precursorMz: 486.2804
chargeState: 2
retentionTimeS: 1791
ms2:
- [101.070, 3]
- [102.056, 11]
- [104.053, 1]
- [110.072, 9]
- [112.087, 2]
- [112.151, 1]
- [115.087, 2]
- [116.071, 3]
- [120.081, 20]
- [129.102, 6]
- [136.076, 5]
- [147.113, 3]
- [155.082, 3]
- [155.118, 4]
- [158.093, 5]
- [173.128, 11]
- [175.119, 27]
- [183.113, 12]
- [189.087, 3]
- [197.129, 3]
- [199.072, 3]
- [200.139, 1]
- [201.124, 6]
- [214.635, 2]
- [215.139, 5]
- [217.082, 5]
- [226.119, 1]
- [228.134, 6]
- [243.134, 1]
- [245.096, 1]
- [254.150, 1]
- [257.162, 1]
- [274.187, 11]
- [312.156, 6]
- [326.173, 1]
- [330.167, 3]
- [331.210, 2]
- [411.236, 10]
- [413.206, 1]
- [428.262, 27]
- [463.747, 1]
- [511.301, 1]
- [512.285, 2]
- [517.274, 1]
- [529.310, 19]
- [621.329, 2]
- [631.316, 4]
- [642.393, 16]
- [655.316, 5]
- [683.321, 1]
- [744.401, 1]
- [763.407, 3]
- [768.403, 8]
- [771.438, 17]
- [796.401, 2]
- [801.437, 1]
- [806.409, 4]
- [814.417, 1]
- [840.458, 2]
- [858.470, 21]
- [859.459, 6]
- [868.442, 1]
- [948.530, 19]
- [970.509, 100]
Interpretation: LSEITPGVR 0.99
Chemical formula: C42H74N12O14; Calculated monoisotopic mass: 970.5447 Da; Error: +1.5 ppm; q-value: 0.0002; Protein match: Periplasmic binding protein (TPE_2610, S5ZQZ7); Stretches of unproven order: none
Identified fragments: imm. E at 102.056 | imm. R-NH3 at 112.087 | internal PG at 155.082 | y1-NH3 at 158.093 | a2 at 173.128 | y1 at 175.119 | b2-H2O at 183.113 | internal SE-CO at 189.087 | internal IT-H2O at 197.129 | internal SE-H2O at 199.072 | b2 at 201.124 | y4 2+ at 214.635 | internal IT at 215.139 | internal SE at 217.082 | internal EI at 243.134 | internal PGV at 254.150 | y2-NH3 at 257.162 | y2 at 274.187 | b3-H2O at 312.156 | b3 at 330.167 | y3 at 331.210 | y4-NH3 at 411.236 | y4 at 428.262 | y5-H2O at 511.301 | y5-NH3 at 512.285 | y5 at 529.310 | y6 at 642.393 | y7 at 771.438 | y8-H2O at 840.458 | y8 at 858.470

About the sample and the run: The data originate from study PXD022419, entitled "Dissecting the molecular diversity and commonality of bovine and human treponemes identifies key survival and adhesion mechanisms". The sample: organism: Treponema pedis; material: cell pellet. The protease used was trypsin. The peptides were measured on Q Exactive.